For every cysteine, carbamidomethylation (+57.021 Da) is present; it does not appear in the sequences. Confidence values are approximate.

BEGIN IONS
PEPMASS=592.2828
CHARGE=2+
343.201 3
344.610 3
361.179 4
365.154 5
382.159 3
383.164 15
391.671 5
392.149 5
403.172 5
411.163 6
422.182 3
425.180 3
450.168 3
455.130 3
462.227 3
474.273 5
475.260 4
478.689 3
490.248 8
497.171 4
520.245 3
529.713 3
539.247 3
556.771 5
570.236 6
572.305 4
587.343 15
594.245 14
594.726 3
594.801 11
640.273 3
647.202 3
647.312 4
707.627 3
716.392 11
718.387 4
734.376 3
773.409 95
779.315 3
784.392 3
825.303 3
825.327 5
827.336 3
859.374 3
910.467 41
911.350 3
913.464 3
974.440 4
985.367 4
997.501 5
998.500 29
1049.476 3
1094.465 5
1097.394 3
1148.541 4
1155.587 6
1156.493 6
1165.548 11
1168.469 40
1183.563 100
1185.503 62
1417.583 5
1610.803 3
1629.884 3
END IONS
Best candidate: ADSHGELDLAR (confidence 99%)
Molecular formula: C48H78N16O19
Monoisotopic mass: 1182.5629 Da
Error: -10.0 ppm
Matched intensity: 48%
Bond coverage: 8 of 10
Observed mass: 1182.551 Da
Ion assignments: 383.164 is a4, 411.163 is b4, 450.168 is b5-H2O, 474.273 is y4, 490.248 is y9-H2O^2, 556.771 is y10^2, 587.343 is y5, 716.392 is y6, 773.409 is y7, 825.327 is b8, 910.467 is y8, 997.501 is y9, 1183.563 is p

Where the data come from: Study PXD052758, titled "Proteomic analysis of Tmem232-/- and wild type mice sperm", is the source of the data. Derived from Mus musculus. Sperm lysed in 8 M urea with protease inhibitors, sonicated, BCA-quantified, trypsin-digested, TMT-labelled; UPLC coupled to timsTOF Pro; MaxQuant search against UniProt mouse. Conditions of this sample: material: sperm from caudal epididymis; time: 8 weeks old; multiplexed genotypes: Tmem232 knockout and wild type. Peptides were produced with trypsin as the protease. Measurements were performed with timsTOF Pro as the instrument. Peaks come from MaxQuant's processed lists, in which most multiply charged fragments are given as 1+.